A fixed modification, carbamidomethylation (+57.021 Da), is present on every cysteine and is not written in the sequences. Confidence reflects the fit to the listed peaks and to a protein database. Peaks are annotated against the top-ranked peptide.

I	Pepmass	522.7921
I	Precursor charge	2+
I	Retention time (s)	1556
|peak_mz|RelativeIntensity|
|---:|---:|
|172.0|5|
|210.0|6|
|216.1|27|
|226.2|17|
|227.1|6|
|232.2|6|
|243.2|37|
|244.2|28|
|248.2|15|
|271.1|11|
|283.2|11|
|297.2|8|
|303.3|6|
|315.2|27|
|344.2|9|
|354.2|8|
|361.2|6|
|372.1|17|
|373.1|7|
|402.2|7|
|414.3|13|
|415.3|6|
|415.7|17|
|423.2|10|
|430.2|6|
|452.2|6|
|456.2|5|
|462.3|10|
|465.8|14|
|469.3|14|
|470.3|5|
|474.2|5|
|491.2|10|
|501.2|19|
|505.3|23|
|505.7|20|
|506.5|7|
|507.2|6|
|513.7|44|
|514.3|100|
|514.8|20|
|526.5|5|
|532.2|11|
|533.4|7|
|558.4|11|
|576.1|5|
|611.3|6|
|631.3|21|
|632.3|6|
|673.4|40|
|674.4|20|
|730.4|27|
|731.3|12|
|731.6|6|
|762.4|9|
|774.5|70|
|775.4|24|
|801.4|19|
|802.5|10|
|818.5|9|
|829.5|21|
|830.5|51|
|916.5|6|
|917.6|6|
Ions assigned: 244.2 y(2) +PK | 469.3 y(4) +PK | 673.4 y(6) +FG | 774.5 y(7) +T | 465.8 y(9)++ +GV | 172.0 b(3) +GGG | 271.1 b(4) +V | 372.1 b(5) +T | 801.4 b(9) | 452.2 y(4)-NH3 | 501.2 b(6)-H2O | 558.4 b(7)-H2O | 243.2 a(4) | 344.2 a(5) | 354.2 b(5)-H2O or y(3)-H2O | 514.3 precursor-H2O++ | 470.3 y(4) M+1 | 674.4 y(6) M+1 | 775.4 y(7) M+1 | 802.5 b(9) M+1
Peptide matches:
1. GGGVTFGPKPK, very strong, 99%
Calculated mass: 1043.5764 Da; Cleavages seen: 6 of 10; Protein match: Large ribosomal subunit protein uL4c (AB1Y20_008001, A0AB34IV52); Position in protein: 118-128; Residues whose order the peaks leave open: F6-G7, P8-K9, P10-K11

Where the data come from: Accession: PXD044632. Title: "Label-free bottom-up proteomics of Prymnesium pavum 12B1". The origin of the sample is Prymnesium parvum. Protease: trypsin. Spectra were acquired by CID fragmentation; the instrument was Orbitrap Fusion. Fragment m/z values are accurate only to about 0.5.